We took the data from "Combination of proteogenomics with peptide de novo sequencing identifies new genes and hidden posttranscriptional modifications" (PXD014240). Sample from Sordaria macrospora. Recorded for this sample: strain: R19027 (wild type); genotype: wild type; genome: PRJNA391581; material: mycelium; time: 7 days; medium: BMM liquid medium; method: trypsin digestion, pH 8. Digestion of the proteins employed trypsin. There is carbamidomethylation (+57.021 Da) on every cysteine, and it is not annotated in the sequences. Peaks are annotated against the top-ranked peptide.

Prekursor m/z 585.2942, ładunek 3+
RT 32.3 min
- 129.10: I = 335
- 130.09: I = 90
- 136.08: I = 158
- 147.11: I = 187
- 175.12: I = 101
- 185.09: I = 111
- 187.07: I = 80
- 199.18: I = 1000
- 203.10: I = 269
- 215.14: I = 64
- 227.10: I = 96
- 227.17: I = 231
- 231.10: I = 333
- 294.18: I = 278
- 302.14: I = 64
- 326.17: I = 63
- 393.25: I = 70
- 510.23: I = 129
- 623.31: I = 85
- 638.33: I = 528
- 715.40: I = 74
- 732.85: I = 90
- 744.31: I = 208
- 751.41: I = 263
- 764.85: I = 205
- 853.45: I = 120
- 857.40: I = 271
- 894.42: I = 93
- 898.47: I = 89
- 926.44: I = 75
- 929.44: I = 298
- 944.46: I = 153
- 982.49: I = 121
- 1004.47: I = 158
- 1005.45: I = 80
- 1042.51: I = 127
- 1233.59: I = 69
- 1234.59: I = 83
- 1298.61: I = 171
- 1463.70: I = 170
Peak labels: 129.10 y1-H2O, 130.09 y1-NH3, 147.11 y1, 199.18 a2, 227.17 b2, 294.18 y2, 302.14 internal TEA, 393.25 y3, 853.45 y7, 982.49 y8, 1463.70 y13-CH4SO
Peptide candidates:
#1 IITEADEEAM[+15.9949]NKVFK	0.90
PTMs: oxidation on M10 | Formula: C76H124N18O27S | Theoretical neutral mass: 1752.8604 Da | Explained intensity: 37% | Protein: Elongation factor 3 (SMACR_03040, A0A8S8ZNZ7) | Position in protein: 787-801 | Precursor neutral mass: 1752.861 Da